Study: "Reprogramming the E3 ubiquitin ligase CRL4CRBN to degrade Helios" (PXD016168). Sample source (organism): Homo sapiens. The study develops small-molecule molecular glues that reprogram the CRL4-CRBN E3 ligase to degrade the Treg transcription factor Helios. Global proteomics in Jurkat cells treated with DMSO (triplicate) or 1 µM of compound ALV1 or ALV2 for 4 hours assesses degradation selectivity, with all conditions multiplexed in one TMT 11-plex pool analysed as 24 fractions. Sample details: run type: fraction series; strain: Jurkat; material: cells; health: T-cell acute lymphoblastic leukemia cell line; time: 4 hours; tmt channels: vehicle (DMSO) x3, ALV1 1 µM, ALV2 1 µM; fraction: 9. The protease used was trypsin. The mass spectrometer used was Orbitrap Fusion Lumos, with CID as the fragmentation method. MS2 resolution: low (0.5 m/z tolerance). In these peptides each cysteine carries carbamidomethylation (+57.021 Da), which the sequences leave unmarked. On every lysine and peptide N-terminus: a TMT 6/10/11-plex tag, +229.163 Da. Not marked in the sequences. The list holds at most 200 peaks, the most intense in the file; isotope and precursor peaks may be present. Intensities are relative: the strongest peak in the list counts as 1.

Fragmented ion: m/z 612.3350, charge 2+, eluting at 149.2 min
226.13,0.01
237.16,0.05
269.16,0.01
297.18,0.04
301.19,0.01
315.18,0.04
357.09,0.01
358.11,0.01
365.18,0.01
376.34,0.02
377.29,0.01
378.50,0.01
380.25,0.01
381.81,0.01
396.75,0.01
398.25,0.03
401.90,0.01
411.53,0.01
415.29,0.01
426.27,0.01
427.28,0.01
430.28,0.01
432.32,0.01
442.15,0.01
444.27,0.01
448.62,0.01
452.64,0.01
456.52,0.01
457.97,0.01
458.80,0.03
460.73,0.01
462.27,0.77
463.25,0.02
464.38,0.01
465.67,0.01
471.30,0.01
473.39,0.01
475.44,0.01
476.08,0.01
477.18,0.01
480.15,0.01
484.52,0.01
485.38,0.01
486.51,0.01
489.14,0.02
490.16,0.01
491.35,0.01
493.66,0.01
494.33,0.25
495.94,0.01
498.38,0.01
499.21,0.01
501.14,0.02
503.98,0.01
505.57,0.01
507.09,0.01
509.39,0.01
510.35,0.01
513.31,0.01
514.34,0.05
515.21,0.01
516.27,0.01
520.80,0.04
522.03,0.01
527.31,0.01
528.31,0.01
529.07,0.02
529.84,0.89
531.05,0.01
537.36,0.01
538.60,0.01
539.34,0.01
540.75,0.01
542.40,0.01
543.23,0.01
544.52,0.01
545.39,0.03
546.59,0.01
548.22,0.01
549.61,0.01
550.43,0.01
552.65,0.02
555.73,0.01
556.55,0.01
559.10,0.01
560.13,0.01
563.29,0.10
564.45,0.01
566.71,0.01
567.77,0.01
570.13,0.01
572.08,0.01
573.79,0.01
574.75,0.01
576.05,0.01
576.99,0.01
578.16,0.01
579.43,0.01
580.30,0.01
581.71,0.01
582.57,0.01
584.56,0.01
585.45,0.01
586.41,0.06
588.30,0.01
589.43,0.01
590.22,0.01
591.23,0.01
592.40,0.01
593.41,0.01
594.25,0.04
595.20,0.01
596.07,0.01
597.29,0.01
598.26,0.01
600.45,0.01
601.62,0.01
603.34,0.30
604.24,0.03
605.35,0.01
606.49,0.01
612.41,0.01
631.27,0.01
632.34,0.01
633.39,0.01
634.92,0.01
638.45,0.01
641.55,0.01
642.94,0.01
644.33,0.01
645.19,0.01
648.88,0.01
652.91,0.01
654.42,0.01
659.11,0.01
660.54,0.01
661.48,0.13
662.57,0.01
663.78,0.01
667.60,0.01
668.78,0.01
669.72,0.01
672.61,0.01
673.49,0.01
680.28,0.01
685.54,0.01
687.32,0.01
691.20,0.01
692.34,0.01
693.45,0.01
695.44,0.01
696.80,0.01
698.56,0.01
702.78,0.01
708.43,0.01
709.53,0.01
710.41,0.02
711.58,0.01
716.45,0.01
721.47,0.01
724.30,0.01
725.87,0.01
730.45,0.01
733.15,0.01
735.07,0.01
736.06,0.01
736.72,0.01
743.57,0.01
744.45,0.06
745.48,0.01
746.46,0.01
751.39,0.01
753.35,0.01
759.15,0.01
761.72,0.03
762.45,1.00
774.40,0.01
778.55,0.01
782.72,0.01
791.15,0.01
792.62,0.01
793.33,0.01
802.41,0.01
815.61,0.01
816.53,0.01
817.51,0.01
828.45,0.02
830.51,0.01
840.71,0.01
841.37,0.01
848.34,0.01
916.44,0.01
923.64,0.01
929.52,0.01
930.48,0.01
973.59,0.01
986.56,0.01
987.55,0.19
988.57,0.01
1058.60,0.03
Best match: AGGVFTPGAAF, probability 0.99
Modified residues: only the fixed ones; Backbone bonds with an ion: 5 of 10; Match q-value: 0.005; Source protein: Saccharopine dehydrogenase-like oxidoreductase (SCCPDH, Q8NBX0); Position in protein: 395-405; Species: Homo sapiens; Observed mass: 1222.655 Da; Cleavage: one end was not made by the enzyme; Order taken from the database: A1-V4, P7-A9
Assignments:
y(2) 237.16
y(5) 462.27
y(6) 563.29
b(4) 514.34
b(5) 661.48
b(6) 762.45
b(9) 987.55
b(10) 1058.60
y(6)-H2O 545.39
b(3)-NH3 398.25
b(6)-H2O 744.45
precursor-H2O++ 603.34
y(5) iso1 463.25
b(4) iso1 515.21
y(6) iso1 564.45
b(5) iso1 662.57
b(6)-H2O iso1 745.48
b(9) iso1 988.57